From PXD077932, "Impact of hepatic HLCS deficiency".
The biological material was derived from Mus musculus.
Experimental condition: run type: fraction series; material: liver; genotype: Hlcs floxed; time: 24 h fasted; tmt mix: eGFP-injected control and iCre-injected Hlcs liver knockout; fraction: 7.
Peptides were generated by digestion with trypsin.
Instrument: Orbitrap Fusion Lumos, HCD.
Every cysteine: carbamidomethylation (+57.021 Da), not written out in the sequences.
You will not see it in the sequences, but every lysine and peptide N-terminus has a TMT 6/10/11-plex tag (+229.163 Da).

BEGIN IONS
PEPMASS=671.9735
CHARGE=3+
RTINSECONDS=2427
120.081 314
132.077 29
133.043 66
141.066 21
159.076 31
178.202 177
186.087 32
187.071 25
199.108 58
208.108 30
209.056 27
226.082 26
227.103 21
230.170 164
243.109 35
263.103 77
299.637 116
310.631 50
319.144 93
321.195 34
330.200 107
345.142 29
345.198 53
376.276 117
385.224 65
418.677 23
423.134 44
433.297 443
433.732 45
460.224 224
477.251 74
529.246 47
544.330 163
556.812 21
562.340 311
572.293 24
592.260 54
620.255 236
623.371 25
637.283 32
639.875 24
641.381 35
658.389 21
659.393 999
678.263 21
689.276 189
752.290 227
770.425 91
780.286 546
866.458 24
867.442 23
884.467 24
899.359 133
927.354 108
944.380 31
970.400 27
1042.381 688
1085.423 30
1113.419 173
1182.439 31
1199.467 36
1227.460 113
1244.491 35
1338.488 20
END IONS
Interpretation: DDCCFDANQPEGK
Confidence: 99%
Mods: only the fixed ones
Formula: C77[13C]8H130N20[15N]2O30S2
Error: +0.6 ppm
Bonds covered: 12 of 12
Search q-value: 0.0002
Protein: Disintegrin and metalloproteinase domain-containing protein 10 (Adam10, O35598)
Species: Mus musculus
Measured neutral mass: 2012.899 Da
Stretches of unproven order: none
Fragment annotation:
* 120.081 = imm(F)
* 133.043 = imm(C(cam))
* 159.076 = int. DA-CO
* 186.087 = int. AN
* 187.071 = int. DA
* 199.108 = int. PE-CO
* 227.103 = int. PE
* 230.170 = cleaved tag
* 243.109 = int. NQ
* 263.103 = int. FD
* 321.195 = y(4)-H2O^2
* 330.200 = y(4)^2
* 345.198 = b(1)
* 376.276 = y(1)
* 385.224 = y(5)-H2O^2
* 423.134 = int. CFD
* 433.297 = y(2)
* 460.224 = b(2)
* 544.330 = y(3)-H2O
* 562.340 = y(3)
* 592.260 = a(3)
* 620.255 = b(3)
* 641.381 = y(4)-H2O
* 659.393 = y(4)
* 752.290 = a(4)
* 770.425 = y(5)-NH3
* 780.286 = b(4)
* 884.467 = y(6)-NH3
* 899.359 = a(5)
* 927.354 = b(5)
* 1042.381 = b(6)
* 1085.423 = a(7)
* 1113.419 = b(7)
* 1199.467 = a(8)
* 1227.460 = b(8)
* 1338.488 = b(9)-NH3